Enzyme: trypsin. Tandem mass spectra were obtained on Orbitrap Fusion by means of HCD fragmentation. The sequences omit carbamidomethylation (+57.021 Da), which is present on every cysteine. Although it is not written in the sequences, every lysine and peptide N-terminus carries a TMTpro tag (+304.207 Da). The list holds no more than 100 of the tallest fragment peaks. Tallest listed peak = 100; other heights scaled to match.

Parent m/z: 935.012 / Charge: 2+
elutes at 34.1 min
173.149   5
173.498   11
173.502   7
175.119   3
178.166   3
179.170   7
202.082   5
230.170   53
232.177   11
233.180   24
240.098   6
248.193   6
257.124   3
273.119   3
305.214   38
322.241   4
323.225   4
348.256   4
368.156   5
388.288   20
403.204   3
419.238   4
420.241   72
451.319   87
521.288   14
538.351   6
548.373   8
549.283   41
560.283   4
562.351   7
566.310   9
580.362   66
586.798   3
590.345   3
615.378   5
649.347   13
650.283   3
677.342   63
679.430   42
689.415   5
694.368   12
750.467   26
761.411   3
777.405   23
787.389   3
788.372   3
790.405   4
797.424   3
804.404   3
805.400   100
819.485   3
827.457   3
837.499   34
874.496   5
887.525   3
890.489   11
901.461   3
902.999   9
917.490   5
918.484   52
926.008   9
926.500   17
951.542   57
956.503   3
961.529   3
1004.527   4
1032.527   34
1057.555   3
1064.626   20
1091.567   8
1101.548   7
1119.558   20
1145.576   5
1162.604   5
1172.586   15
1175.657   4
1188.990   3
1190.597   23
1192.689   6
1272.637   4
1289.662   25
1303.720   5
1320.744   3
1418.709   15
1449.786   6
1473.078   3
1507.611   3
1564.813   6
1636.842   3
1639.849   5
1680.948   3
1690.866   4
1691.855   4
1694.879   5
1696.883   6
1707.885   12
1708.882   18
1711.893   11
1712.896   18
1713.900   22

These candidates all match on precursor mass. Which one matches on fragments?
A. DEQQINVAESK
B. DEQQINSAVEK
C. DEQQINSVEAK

B, namely DEQQINSAVEK.

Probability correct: 99%
Annotated peaks: 805.400: b4; 451.319: y1; 420.241: b1; 580.362: y2; 677.342: b3; 951.542: y6; 918.484: b5; 679.430: y3; 549.283: b2; 305.214: cleaved tag; 837.499: y5; 1032.527: b6; 750.467: y4; 1289.662: b9; 777.405: a4; 1190.597: b8; 1064.626: y7; 1119.558: b7; 926.500: prec-NH3²⁺; 1172.586: b8-H2O; 1418.709: b10; 521.288: a2; 649.347: a3; 890.489: a5; 926.008: prec-H2O²⁺; 1091.567: a7; 562.351: y2-H2O; 1101.548: b7-H2O; 1449.786: y10; 1192.689: y8; 1162.604: a8; 1303.720: y9-NH3; 202.082: int NS; 1175.657: y8-NH3; 1272.637: b9-NH3; 1004.527: a6; 1320.744: y9; 901.461: b5-NH3; 819.485: y5-H2O; 273.119: int NSA; 787.389: b4-H2O; 257.124: int QQ; 788.372: b4-NH3